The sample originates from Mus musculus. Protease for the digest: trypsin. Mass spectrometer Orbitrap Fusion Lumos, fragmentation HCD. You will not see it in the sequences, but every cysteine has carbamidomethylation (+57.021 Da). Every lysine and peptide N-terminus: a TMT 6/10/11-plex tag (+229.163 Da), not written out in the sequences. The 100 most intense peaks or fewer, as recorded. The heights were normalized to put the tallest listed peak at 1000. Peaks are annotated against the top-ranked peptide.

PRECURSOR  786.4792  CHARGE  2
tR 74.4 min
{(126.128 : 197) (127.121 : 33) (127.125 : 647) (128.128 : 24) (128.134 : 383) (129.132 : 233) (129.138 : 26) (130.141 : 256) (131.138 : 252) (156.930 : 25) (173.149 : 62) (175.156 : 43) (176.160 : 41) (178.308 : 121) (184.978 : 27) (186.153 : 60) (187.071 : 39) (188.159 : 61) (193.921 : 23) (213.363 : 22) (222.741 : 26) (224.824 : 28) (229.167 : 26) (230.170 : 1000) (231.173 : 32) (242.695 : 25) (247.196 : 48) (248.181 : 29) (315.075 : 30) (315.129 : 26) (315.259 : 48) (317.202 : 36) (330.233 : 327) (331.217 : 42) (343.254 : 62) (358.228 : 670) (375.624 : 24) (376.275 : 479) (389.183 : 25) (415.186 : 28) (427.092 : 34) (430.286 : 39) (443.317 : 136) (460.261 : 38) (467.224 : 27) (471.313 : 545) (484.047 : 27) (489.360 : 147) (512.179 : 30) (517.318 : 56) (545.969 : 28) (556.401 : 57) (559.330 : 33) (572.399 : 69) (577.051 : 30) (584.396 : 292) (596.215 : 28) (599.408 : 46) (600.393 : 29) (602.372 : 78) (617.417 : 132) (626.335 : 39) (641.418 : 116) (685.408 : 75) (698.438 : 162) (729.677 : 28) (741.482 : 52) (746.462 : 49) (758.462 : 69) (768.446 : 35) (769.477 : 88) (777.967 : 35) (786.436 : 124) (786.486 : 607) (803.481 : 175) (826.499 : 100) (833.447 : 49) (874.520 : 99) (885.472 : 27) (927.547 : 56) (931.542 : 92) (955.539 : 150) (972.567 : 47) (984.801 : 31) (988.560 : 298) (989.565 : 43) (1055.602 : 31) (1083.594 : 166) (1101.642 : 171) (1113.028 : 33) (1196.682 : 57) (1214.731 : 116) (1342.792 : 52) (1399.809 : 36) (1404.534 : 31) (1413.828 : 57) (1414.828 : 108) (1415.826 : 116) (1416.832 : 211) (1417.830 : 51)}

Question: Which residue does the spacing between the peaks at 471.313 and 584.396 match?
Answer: Gap of 113.083 observed, consistent with residue mass 113.084 for leucine or isoleucine (L/I).

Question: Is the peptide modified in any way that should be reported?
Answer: No, none to report.

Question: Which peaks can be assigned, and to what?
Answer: 230.17 intact tag, 358.23 b1, 127.13 tag reporter, 471.31 b2, 376.28 y1, 128.13 tag reporter, 330.23 a1, 988.56 y8, 584.40 b3, 130.14 tag reporter, 131.14 tag reporter, 129.13 tag reporter, 126.13 tag reporter, 803.48 y5, 1101.64 y9, 1083.59 b9, 698.44 b5, 955.54 b8, 489.36 y2, 443.32 a2, 617.42 y3, 1214.73 y10, 641.42 b4, 826.50 b7, 874.52 y6, 931.54 y7, 769.48 b6, 1196.68 b10, 556.40 a3, 927.55 a8, 741.48 a6, 746.46 y4, 599.41 y3-H2O, 989.57 y8+i, 187.07 GE internal, 777.97 precursor-NH3^2, 127.12 tag reporter, 231.17 intact tag+i, 1055.60 a9, 600.39 y3-NH3, 129.14 tag reporter, 315.13 GEQ internal, 128.13 tag reporter

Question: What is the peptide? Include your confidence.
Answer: QLLGGAGEQLK (0.99)

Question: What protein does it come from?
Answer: Myosin-14 (Myh14, Q6URW6), residues 310 to 320.

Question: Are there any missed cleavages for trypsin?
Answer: None present.

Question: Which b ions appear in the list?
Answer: b1, b2, b3, b4, b5, b6, b7, b8, b9 and b10.

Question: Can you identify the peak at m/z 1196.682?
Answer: Ion: b10. m/z: 1196.682. Corresponds to the first 10 residues (QLLGGAGEQL), charge 1+.